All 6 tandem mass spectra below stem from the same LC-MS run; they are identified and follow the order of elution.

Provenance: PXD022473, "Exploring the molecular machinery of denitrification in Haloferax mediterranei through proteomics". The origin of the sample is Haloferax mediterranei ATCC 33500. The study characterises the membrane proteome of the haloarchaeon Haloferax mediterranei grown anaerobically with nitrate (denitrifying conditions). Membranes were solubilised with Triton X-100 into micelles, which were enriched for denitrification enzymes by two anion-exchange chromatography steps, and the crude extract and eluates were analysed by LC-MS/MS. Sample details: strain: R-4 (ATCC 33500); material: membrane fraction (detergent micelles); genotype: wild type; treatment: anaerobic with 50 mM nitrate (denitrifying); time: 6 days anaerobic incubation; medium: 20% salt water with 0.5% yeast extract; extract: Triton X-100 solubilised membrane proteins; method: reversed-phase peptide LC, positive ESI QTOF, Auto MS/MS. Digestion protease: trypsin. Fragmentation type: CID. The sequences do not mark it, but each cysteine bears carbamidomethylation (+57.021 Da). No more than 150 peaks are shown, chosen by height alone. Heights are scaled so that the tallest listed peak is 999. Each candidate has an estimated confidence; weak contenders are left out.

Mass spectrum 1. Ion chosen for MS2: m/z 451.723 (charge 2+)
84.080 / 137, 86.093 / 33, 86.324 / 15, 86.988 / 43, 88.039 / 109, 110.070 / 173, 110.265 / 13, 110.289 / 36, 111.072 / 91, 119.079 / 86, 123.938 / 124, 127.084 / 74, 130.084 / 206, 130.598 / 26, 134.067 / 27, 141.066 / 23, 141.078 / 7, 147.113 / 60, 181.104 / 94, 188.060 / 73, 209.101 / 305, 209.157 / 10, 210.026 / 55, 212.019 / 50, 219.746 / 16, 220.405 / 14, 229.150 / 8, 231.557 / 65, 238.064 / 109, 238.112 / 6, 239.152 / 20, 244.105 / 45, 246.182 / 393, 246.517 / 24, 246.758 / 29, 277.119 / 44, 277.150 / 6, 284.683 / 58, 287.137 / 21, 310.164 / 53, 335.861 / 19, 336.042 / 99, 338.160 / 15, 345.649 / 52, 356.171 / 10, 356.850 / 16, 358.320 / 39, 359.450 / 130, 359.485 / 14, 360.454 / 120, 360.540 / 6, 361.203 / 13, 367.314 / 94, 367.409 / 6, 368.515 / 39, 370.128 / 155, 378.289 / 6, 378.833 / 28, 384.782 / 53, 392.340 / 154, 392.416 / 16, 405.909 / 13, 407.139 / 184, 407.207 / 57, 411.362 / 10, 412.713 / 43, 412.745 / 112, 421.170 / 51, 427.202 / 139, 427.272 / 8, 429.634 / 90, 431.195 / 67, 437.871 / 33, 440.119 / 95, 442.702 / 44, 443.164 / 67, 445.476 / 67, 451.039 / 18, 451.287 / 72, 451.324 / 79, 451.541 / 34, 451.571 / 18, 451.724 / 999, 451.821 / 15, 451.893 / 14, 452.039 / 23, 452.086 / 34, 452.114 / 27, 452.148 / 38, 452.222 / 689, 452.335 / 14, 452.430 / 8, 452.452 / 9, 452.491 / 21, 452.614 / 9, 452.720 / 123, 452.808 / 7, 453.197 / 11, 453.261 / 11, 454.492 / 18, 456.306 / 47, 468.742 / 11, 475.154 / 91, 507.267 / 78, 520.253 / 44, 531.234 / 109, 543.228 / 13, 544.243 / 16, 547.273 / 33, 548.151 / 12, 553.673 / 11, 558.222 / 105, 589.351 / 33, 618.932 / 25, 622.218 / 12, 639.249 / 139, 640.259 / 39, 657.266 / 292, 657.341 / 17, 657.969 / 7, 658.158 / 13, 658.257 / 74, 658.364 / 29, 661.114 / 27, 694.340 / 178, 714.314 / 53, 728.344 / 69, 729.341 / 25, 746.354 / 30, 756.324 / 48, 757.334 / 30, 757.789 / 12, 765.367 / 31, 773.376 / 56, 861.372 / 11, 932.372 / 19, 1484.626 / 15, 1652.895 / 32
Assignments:
ion	m/z
y1	147.113
y2	246.182
y3	361.203
y5	547.273
y6	694.340
y7	765.367
b2	209.101
b3	356.171
b4	427.202
b6	657.266
b7	756.324
y1-NH3	130.084
y2-NH3	229.150
b3-H2O	338.160
b6-H2O	639.249
a2	181.104
imm. K-NH3	84.080
imm. D	88.039
imm. H	110.070
b7 iso1	757.334
Top hit: HAFADDVK 99%
Mods: none
Calculated mass: 901.4294 Da
Backbone bonds with an ion: 7 of 7
Species: Haloferax mediterranei

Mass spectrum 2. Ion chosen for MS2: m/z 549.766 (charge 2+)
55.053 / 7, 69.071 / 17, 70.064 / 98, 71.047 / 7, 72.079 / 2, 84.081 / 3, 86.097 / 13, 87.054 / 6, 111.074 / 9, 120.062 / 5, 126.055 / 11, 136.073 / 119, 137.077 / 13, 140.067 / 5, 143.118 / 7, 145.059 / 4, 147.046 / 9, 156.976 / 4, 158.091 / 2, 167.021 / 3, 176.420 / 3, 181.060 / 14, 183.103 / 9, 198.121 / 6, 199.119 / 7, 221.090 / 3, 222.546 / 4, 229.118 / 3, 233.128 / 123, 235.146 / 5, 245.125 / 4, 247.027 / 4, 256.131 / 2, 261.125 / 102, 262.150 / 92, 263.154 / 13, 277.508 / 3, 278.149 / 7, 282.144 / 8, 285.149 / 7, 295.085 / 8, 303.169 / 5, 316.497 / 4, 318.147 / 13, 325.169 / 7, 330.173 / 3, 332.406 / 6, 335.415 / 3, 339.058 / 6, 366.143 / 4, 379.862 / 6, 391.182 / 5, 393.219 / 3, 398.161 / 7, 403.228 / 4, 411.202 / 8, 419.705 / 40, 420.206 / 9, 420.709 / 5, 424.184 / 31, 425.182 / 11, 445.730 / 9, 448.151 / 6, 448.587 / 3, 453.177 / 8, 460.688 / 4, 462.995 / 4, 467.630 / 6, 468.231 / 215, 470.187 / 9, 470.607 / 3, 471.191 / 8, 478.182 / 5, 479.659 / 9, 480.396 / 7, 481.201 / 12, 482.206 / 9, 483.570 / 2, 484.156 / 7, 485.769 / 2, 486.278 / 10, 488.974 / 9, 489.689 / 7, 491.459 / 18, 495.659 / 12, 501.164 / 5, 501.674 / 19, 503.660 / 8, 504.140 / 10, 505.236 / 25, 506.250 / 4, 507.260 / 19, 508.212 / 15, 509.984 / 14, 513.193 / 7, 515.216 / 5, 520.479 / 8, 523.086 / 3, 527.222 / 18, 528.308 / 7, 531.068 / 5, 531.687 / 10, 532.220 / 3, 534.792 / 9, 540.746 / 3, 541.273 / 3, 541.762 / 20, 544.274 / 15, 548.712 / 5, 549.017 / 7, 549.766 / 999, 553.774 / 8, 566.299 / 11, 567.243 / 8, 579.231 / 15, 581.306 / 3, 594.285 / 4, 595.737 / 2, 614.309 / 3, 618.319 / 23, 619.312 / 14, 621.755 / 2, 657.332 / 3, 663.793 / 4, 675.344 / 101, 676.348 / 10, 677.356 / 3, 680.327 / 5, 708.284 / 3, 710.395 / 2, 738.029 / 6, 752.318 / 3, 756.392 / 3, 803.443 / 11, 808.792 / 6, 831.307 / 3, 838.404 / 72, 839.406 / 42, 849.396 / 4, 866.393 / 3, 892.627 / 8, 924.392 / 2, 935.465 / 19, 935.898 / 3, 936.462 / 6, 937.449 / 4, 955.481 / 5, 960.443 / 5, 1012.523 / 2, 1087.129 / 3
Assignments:
ion	m/z
y2	262.150
y4	505.236
y5	618.319
y6	675.344
y7	838.404
y7^2	419.705
y8	935.465
y8^2	468.231
b2	261.125
b3	424.184
b4	481.201
b5	594.285
b8	924.392
y1-NH3	158.091
y2-NH3	245.125
y6-H2O	657.332
a2	233.128
a5	566.299
parent^2	549.766
YG internal	221.090
imm. P	70.064
imm. L/I	86.097
imm. N	87.054
imm. Y	136.073
imm. Y iso1	137.077
y2 iso1	263.154
y7^2 iso1	420.206
y7^2 iso2	420.709
y6 iso1	676.348
y6 iso2	677.356
y7 iso1	839.406
y8 iso1	936.462
Top hit: YPYGINESR 99%
Mods: none
Calculated mass: 1097.5142 Da
Backbone bonds with an ion: 7 of 8
Species: Haloferax mediterranei

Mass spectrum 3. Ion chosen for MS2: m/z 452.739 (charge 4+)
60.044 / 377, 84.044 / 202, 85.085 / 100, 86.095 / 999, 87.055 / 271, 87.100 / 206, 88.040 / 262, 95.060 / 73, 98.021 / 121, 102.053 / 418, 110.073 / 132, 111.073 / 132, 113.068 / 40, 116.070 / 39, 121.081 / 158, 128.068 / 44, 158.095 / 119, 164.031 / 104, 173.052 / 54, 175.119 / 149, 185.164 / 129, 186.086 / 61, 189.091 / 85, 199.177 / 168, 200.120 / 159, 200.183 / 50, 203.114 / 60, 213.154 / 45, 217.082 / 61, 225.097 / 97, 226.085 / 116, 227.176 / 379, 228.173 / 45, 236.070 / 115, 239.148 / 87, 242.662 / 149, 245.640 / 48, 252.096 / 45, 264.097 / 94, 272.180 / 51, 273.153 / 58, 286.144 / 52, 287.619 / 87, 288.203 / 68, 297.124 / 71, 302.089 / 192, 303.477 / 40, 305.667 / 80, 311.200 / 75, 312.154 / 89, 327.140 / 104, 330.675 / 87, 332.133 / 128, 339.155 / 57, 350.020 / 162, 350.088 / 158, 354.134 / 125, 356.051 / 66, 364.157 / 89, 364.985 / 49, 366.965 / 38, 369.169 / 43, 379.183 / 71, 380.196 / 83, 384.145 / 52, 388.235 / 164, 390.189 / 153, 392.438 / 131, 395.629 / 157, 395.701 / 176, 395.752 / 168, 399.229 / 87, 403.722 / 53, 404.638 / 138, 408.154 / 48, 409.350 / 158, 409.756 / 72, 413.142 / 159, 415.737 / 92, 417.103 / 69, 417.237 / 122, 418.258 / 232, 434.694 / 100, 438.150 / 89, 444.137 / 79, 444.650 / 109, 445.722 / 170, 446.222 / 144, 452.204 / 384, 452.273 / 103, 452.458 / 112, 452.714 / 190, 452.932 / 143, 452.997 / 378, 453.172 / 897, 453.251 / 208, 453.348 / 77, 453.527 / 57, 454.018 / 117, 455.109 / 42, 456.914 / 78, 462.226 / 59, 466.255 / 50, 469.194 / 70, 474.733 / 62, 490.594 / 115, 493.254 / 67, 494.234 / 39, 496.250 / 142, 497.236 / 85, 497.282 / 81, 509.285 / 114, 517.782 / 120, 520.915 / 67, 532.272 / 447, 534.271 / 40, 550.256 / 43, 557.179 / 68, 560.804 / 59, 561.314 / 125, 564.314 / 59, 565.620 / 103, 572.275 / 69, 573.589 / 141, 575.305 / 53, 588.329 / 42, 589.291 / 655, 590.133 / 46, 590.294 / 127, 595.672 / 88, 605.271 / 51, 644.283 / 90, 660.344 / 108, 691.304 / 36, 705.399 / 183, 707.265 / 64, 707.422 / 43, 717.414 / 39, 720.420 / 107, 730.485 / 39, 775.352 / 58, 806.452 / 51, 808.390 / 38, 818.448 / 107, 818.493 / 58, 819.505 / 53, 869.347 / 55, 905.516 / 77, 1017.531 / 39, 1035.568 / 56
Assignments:
ion	m/z
y1	175.119
y2	288.203
y4	532.272
y5	589.291
y6	660.344
y6^2	330.675
y17^3	565.620
b2	227.176
b8	705.399
b9	818.493
b9^2	409.756
b10	905.516
b11^2	517.782
y1-NH3	158.095
y3-H2O	399.229
y3-H2O^2	200.120
y5-NH3	572.275
y5-H2O^2	286.144
y7-NH3^2	379.183
a2	199.177
GAG internal	186.086
imm. S	60.044
imm. E-H2O	84.044
imm. L/I	86.095
imm. N	87.055
imm. D	88.040
imm. E	102.053
imm. H	110.073
imm. L/I iso1	87.100
y5 iso1	590.294
Top hit: LLVGHGAGISENAGDELR 99%
Mods: none
Calculated mass: 1806.9224 Da
Backbone bonds with an ion: 11 of 17

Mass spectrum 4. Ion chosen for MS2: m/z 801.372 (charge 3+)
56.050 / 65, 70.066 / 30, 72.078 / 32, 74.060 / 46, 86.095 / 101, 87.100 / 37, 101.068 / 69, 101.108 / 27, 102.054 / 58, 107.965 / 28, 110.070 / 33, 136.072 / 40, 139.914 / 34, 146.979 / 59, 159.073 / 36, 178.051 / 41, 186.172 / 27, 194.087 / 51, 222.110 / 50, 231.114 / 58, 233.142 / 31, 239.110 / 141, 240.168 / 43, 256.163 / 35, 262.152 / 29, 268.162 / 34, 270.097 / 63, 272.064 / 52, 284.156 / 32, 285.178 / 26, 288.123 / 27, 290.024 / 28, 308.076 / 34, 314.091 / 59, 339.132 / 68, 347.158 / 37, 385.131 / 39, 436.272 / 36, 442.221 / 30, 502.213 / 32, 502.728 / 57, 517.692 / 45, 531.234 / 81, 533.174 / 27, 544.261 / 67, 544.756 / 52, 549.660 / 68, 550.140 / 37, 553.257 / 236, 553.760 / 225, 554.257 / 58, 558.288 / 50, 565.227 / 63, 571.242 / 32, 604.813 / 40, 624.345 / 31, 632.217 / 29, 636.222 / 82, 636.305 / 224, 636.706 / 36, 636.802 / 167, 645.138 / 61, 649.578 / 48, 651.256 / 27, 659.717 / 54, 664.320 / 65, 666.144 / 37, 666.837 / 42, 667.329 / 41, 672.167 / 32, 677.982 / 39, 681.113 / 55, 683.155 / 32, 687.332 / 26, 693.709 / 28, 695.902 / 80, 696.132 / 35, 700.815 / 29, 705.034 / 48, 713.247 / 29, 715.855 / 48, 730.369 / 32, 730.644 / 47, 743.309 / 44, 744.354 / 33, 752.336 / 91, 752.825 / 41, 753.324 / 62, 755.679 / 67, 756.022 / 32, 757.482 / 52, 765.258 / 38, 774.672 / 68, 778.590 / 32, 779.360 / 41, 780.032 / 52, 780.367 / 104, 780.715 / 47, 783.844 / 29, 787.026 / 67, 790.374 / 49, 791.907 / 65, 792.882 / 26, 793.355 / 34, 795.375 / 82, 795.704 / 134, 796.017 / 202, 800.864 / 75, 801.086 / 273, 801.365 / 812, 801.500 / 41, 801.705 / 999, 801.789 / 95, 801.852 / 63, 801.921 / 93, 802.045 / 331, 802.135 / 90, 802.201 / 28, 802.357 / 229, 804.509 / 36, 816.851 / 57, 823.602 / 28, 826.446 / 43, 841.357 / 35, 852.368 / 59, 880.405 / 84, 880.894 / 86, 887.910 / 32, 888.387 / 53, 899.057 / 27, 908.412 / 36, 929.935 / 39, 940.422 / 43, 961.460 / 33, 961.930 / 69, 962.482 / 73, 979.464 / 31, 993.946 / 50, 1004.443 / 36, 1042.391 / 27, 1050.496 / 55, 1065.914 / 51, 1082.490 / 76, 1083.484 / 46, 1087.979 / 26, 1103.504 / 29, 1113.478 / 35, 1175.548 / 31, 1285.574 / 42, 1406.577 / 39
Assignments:
ion	m/z
y1^2	74.060
y7	1004.443
y7^2	502.728
y10^2	636.305
y11^2	700.815
y12^2	744.354
y15^2	887.910
y18^2	1082.490
y19^3	755.679
b2	239.110
b12	1285.574
y13-NH3^2	793.355
y18-CH4SO^2	1050.496
b10-H2O	1113.478
parent-CH4SO^3	780.032
parent-H2O^3	795.375
parent-NH3^3	795.704
parent^3	801.365
imm. P	70.066
imm. L/I	86.095
imm. K	101.108
imm. E	102.054
imm. H	110.070
y10^2 iso1	636.802
parent-CH4SO^3 iso1	780.367
parent^3 iso1	801.705
Top hit: HTIEFTADSEPGIYLM(+15.99)HCHK 85%
Mods: oxidation on M16
Calculated mass: 2401.0831 Da
Backbone bonds with an ion: 9 of 19
Species: Haloferax mediterranei

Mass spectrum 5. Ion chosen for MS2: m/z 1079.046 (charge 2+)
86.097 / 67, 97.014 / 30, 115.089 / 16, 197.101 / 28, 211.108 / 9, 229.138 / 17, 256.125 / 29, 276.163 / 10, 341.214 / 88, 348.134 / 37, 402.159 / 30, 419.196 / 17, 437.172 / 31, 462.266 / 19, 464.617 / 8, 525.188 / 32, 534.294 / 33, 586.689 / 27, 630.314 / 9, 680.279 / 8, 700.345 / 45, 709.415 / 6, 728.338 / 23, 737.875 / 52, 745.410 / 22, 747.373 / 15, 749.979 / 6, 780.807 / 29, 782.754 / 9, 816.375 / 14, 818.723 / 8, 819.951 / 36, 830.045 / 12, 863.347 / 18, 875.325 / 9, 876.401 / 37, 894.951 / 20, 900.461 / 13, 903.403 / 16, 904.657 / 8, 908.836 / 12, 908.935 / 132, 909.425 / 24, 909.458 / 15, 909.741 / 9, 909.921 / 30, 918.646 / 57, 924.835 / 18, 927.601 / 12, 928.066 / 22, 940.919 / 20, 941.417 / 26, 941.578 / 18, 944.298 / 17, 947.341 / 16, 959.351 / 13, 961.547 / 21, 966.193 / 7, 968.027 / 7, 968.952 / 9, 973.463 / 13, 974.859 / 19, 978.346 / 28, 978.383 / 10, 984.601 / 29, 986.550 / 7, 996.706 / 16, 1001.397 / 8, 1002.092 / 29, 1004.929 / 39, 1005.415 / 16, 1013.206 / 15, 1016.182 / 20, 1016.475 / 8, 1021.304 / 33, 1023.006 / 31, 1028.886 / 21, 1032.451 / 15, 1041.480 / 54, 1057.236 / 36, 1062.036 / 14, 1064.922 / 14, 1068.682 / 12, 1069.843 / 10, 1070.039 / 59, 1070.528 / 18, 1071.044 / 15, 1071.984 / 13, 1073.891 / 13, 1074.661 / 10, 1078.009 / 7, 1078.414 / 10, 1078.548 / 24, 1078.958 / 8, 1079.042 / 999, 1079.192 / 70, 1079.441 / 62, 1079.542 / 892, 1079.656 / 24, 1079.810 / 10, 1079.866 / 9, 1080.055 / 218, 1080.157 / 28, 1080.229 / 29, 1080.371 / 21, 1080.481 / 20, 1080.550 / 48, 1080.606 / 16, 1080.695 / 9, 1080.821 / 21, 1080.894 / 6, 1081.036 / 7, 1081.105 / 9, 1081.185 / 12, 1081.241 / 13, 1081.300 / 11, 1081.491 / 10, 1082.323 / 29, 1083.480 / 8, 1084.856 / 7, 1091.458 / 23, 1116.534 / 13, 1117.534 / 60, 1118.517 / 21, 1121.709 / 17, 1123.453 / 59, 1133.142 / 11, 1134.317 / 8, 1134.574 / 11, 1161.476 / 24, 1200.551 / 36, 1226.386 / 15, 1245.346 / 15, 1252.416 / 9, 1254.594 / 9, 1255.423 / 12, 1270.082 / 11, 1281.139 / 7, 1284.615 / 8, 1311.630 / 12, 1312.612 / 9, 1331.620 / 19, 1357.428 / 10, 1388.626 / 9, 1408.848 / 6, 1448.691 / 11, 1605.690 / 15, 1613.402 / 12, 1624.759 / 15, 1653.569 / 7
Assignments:
ion	m/z
y2	276.163
y4	462.266
y10	1117.534
y11	1254.594
y12	1311.630
y13	1448.691
y17^2	908.935
b3	341.214
b7	709.415
b15	1624.759
y6-H2O	630.314
b2-NH3	211.108
parent-H2O^2	1070.039
parent^2	1079.042
imm. L/I	86.097
parent^2 iso1	1079.542
Top hit: NLIPTGLHGHGWEPDASVTR 90%
Mods: none
Calculated mass: 2156.0763 Da
Backbone bonds with an ion: 8 of 19
Species: Haloferax mediterranei

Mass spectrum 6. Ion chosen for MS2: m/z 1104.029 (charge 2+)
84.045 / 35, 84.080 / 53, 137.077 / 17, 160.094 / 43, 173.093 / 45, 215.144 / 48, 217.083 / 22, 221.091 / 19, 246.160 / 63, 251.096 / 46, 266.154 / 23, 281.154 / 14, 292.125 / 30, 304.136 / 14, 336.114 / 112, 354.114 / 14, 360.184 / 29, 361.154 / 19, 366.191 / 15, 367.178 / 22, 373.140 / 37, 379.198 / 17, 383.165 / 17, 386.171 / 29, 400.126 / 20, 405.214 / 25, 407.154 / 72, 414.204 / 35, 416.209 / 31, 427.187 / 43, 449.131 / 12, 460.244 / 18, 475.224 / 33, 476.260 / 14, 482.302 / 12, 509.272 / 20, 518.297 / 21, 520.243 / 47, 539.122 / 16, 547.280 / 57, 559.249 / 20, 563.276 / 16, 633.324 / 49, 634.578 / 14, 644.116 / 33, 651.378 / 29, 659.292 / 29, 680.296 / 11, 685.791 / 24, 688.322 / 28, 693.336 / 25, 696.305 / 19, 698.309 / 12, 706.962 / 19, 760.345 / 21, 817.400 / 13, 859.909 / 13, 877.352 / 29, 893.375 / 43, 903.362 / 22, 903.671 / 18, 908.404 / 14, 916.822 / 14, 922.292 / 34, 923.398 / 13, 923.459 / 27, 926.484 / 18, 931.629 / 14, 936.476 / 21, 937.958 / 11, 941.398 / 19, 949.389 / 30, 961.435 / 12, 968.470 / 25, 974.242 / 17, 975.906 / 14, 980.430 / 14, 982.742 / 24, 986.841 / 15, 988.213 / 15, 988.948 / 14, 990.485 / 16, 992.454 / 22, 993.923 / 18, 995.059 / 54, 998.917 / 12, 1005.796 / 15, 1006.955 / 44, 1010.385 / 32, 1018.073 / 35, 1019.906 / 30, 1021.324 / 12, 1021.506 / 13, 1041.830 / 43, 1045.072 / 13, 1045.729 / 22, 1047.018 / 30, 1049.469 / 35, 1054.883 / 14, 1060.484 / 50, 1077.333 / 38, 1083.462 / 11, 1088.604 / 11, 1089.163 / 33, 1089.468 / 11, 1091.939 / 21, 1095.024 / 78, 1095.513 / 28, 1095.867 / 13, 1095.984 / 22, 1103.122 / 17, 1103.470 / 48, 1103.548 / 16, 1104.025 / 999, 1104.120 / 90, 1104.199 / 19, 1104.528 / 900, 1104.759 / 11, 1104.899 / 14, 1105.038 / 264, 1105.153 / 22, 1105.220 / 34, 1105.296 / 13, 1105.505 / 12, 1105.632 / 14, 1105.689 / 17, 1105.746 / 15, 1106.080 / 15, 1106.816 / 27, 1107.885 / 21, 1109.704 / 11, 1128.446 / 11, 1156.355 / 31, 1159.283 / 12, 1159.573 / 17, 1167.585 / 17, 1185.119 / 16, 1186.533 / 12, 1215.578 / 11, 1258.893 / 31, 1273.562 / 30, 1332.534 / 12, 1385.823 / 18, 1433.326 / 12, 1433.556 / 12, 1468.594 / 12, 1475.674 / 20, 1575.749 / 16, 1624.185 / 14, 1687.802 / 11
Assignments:
ion	m/z
y2	246.160
y7	893.375
y8	992.454
y9	1049.469
y10	1186.533
y11	1273.562
y13	1475.674
y15	1687.802
y17^2	936.476
b3	336.114
b4	407.154
b5	520.243
b6	633.324
b10	1021.506
b12	1215.578
parent-H2O^2	1095.024
parent^2	1104.025
imm. E-H2O	84.045
parent^2 iso1	1104.528
parent^2 iso2	1105.038
Top hit: DYGALIVTTSHGVMSHYEAR 90%
Mods: none
Calculated mass: 2206.0477 Da
Backbone bonds with an ion: 11 of 19
Species: Haloferax mediterranei